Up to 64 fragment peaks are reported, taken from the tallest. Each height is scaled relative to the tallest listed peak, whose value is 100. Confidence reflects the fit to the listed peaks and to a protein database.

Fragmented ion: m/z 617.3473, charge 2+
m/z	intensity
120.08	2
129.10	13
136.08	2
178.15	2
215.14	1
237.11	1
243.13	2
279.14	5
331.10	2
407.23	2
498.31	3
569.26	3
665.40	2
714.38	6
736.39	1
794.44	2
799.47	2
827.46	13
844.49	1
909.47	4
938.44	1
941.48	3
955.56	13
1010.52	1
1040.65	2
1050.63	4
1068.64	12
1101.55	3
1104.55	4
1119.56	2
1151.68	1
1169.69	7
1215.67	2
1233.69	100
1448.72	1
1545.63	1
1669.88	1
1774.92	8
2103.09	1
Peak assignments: y2-CH4SO (215.14), y2 (279.14), y3 (407.23), b4 (498.31), b6 (714.38), y6 (736.39), a7 (799.47), b7 (827.46), b8 (955.56), a9 (1040.65), b9-H2O (1050.63), b9 (1068.64), precursor (1233.69)
Peptide call: RLLDSEIKIM[+15.9949]
Reliability: 99%
Mods: oxidation on M10; Chemical formula: C53H96N14O17S; Calculated mass: 1232.6799 Da; Explained intensity: 70%; Source protein: 26S proteasome regulatory subunit 6A (PSMC3, P17980); Precursor neutral mass: 1232.680 Da

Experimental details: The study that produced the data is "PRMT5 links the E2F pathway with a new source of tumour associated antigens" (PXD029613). Sample source (organism): Homo sapiens. Experimental condition: strain: HCT116; material: colon cancer cells. No enzymatic digestion preceded the measurement of these peptides. Instrument for these spectra: Orbitrap Fusion Lumos.